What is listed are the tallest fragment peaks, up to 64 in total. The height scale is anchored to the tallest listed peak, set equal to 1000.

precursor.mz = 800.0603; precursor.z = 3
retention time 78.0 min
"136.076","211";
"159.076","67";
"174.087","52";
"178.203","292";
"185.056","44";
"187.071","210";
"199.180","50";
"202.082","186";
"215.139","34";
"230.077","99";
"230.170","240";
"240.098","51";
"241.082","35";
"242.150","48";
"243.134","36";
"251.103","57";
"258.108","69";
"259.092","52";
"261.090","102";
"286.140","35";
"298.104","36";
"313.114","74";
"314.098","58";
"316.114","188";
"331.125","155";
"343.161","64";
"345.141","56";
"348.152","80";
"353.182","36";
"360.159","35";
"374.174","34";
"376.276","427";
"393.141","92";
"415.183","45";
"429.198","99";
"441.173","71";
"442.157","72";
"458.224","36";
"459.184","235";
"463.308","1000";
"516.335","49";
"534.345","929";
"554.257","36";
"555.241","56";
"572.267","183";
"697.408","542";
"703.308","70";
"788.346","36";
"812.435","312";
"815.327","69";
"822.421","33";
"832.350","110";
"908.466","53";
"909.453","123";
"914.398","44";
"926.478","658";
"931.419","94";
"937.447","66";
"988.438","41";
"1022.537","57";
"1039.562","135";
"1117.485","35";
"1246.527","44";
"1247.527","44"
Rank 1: NSEQIMEVGEELINDYASK[TMT6plex]
Probability: 99%
Mass error: +0.8 ppm | Cleavages seen: 17 of 18 | Protein: ER membrane protein complex subunit 2 (Emc2, Q9CRD2) | Residues: 29-47 | Species: Mus musculus | Precursor neutral mass: 2397.159 Da | Order not fixed by the main ion series: N1-S2
Explained peaks: 136.076 imm Y, 159.076 internal AS, 174.087 a_2, 185.056 b_2-NH3, 187.071 internal GE, 202.082 b_2, 215.139 internal EL-CO, 230.077 internal ND, 230.170 tag ion, 240.098 internal EQ-H2O, 241.082 internal EE-H2O, 242.150 internal QI, 243.134 internal EL, 258.108 internal EQ, 259.092 internal EE, 261.090 internal ME, 286.140 internal EVG, 298.104 internal GEE-H2O, 313.114 b_3-H2O, 314.098 b_3-NH3, 316.114 internal GEE, 331.125 b_3, 343.161 internal IND, 345.141 internal SEQ, 360.159 internal MEV, 374.174 internal IME, 376.276 y_1, 393.141 internal NDY, 415.183 internal EVGE, 429.198 internal GEEL, 441.173 b_4-H2O, 442.157 b_4-NH3, 458.224 internal SEQI, 459.184 b_4, 463.308 y_2, 516.335 y_3-H2O, 534.345 y_3, 554.257 b_5-H2O, 555.241 b_5-NH3, 572.267 b_5, 697.408 y_4, 703.308 b_6, 812.435 y_5, 815.327 b_7-NH3, 832.350 b_7, 908.466 y_6-H2O, 909.453 y_6-NH3, 914.398 b_8-NH3, 926.478 y_6, 931.419 b_8, 988.438 b_9, 1022.537 y_7-NH3, 1039.562 y_7, 1117.485 b_10, 1246.527 b_11, 1247.527 b_11 isotope

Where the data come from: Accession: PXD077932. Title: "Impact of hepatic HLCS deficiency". Sample species: Mus musculus. Recorded for this sample: run type: fraction series; material: liver; genotype: Hlcs floxed; time: 24 h fasted; tmt mix: eGFP-injected control and iCre-injected Hlcs liver knockout; fraction: 21. Proteins were cut into peptides with trypsin. Which instrument and fragmentation? Orbitrap Fusion Lumos and HCD.